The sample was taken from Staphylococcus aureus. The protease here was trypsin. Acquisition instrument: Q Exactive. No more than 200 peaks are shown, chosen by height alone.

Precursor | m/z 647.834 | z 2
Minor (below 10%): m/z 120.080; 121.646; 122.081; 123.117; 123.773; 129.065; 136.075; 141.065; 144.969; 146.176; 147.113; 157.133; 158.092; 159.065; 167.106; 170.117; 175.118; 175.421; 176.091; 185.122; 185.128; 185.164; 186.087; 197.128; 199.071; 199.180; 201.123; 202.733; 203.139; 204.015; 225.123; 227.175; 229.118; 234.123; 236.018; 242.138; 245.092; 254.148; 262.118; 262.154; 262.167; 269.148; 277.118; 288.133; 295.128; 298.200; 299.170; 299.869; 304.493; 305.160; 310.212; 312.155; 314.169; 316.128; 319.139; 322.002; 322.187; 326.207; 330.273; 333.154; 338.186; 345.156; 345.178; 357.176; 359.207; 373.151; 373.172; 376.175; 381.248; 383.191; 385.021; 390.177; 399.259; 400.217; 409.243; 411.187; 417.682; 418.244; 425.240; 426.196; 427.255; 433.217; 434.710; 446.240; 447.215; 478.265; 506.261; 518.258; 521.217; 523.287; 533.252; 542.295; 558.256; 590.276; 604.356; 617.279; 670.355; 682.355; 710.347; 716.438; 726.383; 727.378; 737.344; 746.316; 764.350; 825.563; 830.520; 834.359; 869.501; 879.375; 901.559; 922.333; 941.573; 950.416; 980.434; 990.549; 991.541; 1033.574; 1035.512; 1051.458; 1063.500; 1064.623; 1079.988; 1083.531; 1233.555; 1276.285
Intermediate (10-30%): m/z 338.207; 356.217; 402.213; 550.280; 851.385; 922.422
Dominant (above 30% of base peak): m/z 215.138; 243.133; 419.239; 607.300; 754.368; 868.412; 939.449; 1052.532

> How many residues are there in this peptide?
It contains 11 residues.

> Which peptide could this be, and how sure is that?
ELLANFGMPFR - very strong

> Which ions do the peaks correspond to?
y1 +R = 175.12; y2 +F = 322.19; y3 +P = 419.24; y4 +M = 550.28; y5 +G = 607.30; y6 +F = 754.37; y7 +N = 868.41; y7^2 = 434.71; y8 +A = 939.45; y9 +L = 1052.53; b2 +EL = 243.13; b3 +L = 356.22; b4 +A = 427.26; y1-NH3 = 158.09; y2-NH3 = 305.16; y3-NH3 = 402.21; y4-NH3 = 533.25; y5-NH3 = 590.28; y6-NH3 = 737.34; y7-NH3 = 851.39; y7-NH3^2 = 426.20; y8-NH3 = 922.42; y9-NH3 = 1035.51; y9-NH3^2 = 518.26; b2-H2O = 225.12; b3-H2O = 338.21; b4-H2O = 409.24; b5-H2O = 523.29; b6-H2O = 670.36; b7-H2O = 727.38; a2 = 215.14; a4 = 399.26; internal LA-CO = 157.13; internal LA = 185.13; internal AN = 186.09; internal LL-CO = 199.18; internal LL = 227.18; internal NF-CO = 234.12; internal NF = 262.12; internal LAN = 299.17; internal NFG = 319.14; internal ANF = 333.15; internal ANFG = 390.18; internal LANF = 446.24; immonium F = 120.08

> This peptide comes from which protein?
Large ribosomal subunit protein uL5 (rplE, Q99S33), residues 168 to 178.

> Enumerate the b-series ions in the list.
b2, b3 and b4.

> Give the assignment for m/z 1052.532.
It is y9 at m/z 1052.532: the last 9 residues (LANFGMPFR), charge 1+.